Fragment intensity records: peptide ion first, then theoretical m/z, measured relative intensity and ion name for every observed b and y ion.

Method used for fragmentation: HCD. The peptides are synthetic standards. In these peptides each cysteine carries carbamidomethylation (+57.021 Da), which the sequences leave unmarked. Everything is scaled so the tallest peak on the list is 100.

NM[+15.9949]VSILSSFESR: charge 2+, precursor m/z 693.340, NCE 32
175.119 [5.0] <y1>
262.086 [100.0] <b2>
262.151 [15.0] <y2>
361.154 [22.0] <b3>
391.194 [3.0] <y3>
448.186 [8.0] <b4>
538.262 [6.0] <y4>
561.270 [1.0] <b5>
625.294 [13.0] <y5>
712.326 [46.0] <y6>
825.410 [58.0] <y7>
938.494 [26.0] <y8>
1025.526 [79.0] <y9>
1124.595 [47.0] <y10>

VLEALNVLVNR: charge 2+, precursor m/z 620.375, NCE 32
175.119 [16.0] <y1>
213.160 [33.0] <b2>
289.162 [7.0] <y2>
342.202 [17.0] <b3>
388.230 [13.0] <y3>
413.239 [18.0] <b4>
501.314 [43.0] <y4>
600.383 [17.0] <y5>
714.426 [64.0] <y6>
827.510 [42.0] <y7>
898.547 [59.0] <y8>
1027.589 [100.0] <y9>

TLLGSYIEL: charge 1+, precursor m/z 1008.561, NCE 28
215.139 [36.5] <b2>
261.145 [19.2] <y2>
328.223 [21.2] <b3>
374.229 [15.4] <y3>
385.245 [15.4] <b4>
472.277 [23.1] <b5>
537.292 [11.5] <y4>
624.324 [3.8] <y5>
635.340 [100.0] <b6>
681.345 [7.7] <y6>
748.424 [46.1] <b7>
794.429 [25.0] <y7>
877.467 [28.9] <b8>